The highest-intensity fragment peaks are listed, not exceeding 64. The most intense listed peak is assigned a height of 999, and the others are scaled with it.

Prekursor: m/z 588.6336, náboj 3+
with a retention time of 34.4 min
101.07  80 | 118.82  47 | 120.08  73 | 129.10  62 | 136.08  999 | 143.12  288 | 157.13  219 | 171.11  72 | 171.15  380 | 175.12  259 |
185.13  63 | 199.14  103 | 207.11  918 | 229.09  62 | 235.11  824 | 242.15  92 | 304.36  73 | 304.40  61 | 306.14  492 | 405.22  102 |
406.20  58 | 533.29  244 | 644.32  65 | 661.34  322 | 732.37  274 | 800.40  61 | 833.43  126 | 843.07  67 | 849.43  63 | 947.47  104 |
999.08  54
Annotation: 136.08 is imm. Y | 207.11 is a(2) | 235.11 is b(2) | 306.14 is b(3) | 661.34 is y(5) | 143.12 is int. IG-CO | 732.37 is y(6) | 175.12 is y(1) | 533.29 is y(4) | 157.13 is int. AI-CO | 833.43 is y(7) | 947.47 is y(8) | 405.22 is y(3) | 242.15 is int. AIG | 101.07 is imm. Q | 171.11 is int. IG | 644.32 is y(5)-NH3 | 185.13 is int. AI | 229.09 is int. NN | 800.40 is b(8)-NH3
Assignment: AYAIGINNNTAQQVMR [0.99]
Explained intensity: 84%; Bonds covered: 9 of 15; Observed mass: 1762.879 Da; Residues whose order the peaks leave open: A1-Y2, I4-N8, V14-M15

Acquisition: Sample: Prorocentrum donghaiense. Sample conditions: material: cells (field phytoplankton); setting: coastal sea, dinoflagellate bloom area; extract: tryptic peptides, high-pH reversed-phase fraction. The digestion used trypsin. Instrument used: Q Exactive HF. Fragmentation used: HCD.